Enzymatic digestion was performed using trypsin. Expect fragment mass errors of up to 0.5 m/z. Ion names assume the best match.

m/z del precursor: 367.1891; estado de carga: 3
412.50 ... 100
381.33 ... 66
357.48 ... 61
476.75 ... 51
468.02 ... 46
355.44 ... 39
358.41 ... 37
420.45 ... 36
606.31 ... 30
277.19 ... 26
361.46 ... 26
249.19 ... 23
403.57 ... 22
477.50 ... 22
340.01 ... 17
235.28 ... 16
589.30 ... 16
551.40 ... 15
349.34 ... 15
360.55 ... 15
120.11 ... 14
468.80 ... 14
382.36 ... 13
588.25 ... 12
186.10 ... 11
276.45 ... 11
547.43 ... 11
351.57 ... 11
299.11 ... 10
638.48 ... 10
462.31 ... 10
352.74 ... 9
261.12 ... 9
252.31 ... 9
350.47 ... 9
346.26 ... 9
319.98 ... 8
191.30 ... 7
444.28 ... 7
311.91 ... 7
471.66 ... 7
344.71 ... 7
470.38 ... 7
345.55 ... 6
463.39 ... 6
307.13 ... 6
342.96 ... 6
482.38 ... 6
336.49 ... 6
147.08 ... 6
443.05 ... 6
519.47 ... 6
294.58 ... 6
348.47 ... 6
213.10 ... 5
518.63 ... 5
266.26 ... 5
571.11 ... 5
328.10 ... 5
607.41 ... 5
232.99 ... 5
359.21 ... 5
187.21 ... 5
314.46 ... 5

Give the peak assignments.
147.08: y1
381.33: y3
551.40: y5
276.45: y5++
638.48: y6
319.98: y6++
355.44: y7++
412.50: y8++
476.75: y9++
277.19: b2
462.31: b4
606.31: b6
360.55: b7++
444.28: b4-H2O
249.19: a2
361.46: prec-H2O+++
120.11: immonium F
382.36: y3 13C
607.41: b6 13C

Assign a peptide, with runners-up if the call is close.
FENASGLPHK
Certainty: 0.99

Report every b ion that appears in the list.
b2, b4, b6 and b7.

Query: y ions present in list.
y1, y3, y5, y6, y7, y8 and y9.

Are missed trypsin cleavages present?
No missed cleavages.